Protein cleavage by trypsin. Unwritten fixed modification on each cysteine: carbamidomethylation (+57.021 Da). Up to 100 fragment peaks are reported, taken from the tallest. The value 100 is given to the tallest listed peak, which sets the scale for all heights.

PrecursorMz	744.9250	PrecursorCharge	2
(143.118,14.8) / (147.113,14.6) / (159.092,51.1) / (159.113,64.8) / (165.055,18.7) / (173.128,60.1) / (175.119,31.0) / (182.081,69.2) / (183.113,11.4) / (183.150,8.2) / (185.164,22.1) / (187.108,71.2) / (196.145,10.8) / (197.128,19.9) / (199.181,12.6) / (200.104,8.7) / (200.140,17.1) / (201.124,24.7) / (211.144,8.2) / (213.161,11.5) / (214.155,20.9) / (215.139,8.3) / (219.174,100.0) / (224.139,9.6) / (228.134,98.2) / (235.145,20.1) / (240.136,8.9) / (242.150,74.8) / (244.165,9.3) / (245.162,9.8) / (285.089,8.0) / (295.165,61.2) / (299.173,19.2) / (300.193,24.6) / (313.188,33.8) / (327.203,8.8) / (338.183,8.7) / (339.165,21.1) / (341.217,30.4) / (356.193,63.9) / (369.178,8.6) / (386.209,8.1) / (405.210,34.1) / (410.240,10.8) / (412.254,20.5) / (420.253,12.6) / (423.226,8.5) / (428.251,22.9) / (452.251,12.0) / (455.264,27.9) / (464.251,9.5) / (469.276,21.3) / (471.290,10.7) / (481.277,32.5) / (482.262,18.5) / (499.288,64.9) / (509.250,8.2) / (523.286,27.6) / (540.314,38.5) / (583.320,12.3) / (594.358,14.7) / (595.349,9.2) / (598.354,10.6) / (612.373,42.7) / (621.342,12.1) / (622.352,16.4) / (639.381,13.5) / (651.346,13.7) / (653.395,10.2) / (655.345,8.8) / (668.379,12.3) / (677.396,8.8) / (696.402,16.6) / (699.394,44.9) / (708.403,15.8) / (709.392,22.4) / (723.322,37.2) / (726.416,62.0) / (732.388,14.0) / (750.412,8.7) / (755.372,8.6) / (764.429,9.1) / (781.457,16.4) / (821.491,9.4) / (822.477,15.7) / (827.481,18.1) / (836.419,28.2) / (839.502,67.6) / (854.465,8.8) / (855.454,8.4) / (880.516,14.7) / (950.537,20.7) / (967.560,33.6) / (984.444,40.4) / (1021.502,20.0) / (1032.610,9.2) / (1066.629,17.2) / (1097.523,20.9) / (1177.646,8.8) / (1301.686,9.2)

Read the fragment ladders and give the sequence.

Charge 2+ and m/z 744.9250 put the neutral mass of the precursor at 1487.835 Da.

y ions, from the C-terminus, starting at water plus a proton (19.018):
y1 182.081: +163.063 = Y
y2 295.165: +113.084 = L/I
y3 423.226: +128.061 = Q
Gap from the last y ion to MH+: 1065.62 = an open gap

Starting from a proton (1.007), the b series reads from the N-terminus:
b2 187.108: +186.101 = a gap that may be S + V (this step gives no order)
b3 300.193: +113.085 = L/I
b4 428.251: +128.058 = Q
b5 499.288: +71.037 = A
b6 612.373: +113.085 = L/I
b7 726.416: +114.043 = N
b8 839.502: +113.086 = L/I
b9 967.560: +128.058 = Q
b10 1066.629: +99.069 = V
Gap between the last b ion and the whole peptide (MH+, less water): 404.20 = an open gap

Putting the steps together: [gap 186.101]LQALNLQVQLY. This is not a full sequence. Read L as L or I.

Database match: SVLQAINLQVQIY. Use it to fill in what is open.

186.101 = SV (calculated 186.100)
Whole peptide: calculated 1487.835 Da, measured 1487.835.

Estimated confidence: 99%
Identified fragments:
159.11 a_2
182.08 y_1
187.11 b_2
295.17 y_2
299.17 internal AIN
300.19 b_3
313.19 internal LQA
341.22 internal VLQ
356.19 internal NLQ
410.24 b_4-H2O
412.25 internal VLQA
423.23 y_3
428.25 b_4
455.26 internal NLQV
469.28 internal INLQ
471.29 a_5
481.28 b_5-H2O
482.26 b_5-NH3
499.29 b_5
594.36 b_6-H2O
595.35 b_6-NH3
612.37 b_6
708.40 b_7-H2O
709.39 b_7-NH3
726.42 b_7
821.49 b_8-H2O
822.48 b_8-NH3
839.50 b_8
950.54 b_9-NH3
967.56 b_9
1066.63 b_10